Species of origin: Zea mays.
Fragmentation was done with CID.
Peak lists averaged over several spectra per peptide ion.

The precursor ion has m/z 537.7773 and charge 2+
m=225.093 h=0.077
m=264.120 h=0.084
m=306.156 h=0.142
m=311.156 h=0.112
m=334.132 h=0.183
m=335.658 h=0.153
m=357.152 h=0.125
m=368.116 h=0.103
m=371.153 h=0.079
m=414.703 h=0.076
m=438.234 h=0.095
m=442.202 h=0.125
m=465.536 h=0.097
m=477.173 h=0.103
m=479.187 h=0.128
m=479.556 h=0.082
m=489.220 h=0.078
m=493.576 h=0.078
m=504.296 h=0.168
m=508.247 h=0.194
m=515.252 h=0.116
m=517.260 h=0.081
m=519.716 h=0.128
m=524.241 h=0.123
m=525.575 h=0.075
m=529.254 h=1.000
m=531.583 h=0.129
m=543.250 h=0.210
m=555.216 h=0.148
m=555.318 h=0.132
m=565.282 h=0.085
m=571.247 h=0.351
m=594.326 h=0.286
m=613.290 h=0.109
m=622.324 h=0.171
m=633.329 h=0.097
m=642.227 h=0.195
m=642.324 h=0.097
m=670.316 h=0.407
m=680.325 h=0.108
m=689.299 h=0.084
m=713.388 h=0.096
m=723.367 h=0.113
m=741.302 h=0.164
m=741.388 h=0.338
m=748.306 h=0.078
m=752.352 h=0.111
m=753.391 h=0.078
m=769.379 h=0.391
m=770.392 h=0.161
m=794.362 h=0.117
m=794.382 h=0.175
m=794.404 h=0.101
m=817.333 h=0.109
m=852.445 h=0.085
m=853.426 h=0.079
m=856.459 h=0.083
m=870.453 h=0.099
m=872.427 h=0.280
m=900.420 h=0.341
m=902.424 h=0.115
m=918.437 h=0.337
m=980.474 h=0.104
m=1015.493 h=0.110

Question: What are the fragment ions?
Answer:
mz,ion
306.16,y2
504.30,y4
633.33,y5
918.44,y8
442.20,b4
571.25,b5
670.32,b6
335.66,b6 2+
769.38,b7
900.42,b8
752.35,b7-NH3
543.25,a5
642.32,a6
741.39,a7
872.43,a8
529.25,precursor-NH3 2+
770.39,b7 iso1

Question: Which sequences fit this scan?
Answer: RGNNEVVMR, near certain, 99%

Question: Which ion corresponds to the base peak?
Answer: m/z 529.254 = precursor-NH3 2+; the whole peptide after loss of ammonia.

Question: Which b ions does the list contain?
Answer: b4, b5, b6, b7 and b8.

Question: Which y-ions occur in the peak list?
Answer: y2, y4, y5 and y8.

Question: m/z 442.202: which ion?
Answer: The m/z 442.202 peak is b4, meaning the first 4 residues (RGNN), charge 1+.